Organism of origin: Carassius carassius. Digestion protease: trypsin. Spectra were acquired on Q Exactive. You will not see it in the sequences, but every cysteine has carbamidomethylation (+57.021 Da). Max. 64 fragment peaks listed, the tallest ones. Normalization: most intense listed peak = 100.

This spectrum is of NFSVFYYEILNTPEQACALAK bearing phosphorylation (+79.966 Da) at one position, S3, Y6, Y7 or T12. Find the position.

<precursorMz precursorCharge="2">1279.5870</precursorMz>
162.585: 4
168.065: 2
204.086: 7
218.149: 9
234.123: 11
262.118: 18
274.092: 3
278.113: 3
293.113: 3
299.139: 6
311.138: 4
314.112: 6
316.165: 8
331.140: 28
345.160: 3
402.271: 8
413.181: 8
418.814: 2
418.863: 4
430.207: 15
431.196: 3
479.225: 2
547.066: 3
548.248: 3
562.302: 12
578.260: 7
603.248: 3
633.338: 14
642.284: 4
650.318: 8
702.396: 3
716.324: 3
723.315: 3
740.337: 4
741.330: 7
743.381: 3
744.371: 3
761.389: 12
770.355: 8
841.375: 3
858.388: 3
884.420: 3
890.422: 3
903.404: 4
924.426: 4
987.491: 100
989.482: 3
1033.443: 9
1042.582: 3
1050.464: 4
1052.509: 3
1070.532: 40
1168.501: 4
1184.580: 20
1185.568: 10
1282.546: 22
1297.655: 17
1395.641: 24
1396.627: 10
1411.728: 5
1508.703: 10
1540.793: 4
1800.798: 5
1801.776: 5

The modification sits at T12, so the peptide is NFSVFYYEILNT(ph)PEQACALAK. Judged by y11+ at 1282.546, y12+ at 1395.641 and y13+ at 1508.703, the fit is to T12 and not to Y7. The fragment evidence, y11+ at 1282.546, y12+ at 1395.641 and y13+ at 1508.703, agrees with T12 but not with Y6. Ion evidence (y11+ at 1282.546, y12+ at 1395.641 and y13+ at 1508.703) fits T12, not S3.

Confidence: 99%
Ion assignments: y9+ at 987.491; y10-H3PO4+ at 1070.532; b3-H2O+ at 331.140; y12+ at 1395.641; y11+ at 1282.546; y11-H3PO4+ at 1184.580; b2+ at 262.118; y12-H3PO4+ at 1297.655; b4-H2O+ at 430.207; y6+ at 633.338; y7+ at 761.389; y5+ at 562.302; a2+ at 234.123; y13+ at 1508.703; y2+ at 218.149; y4+ at 402.271; b5-NH3+ at 578.260; b6-NH3+ at 741.330; y15+ at 1800.798; b6-H2O+ at 740.337; y10+ at 1168.501; b7-H2O+ at 903.404; b8+ at 1050.464; int(FY) at 311.138; y7-NH3+ at 744.371; b4-NH3+ at 431.196; int(CAL) at 345.160; int(FYYE) at 603.248; int(YE) at 293.113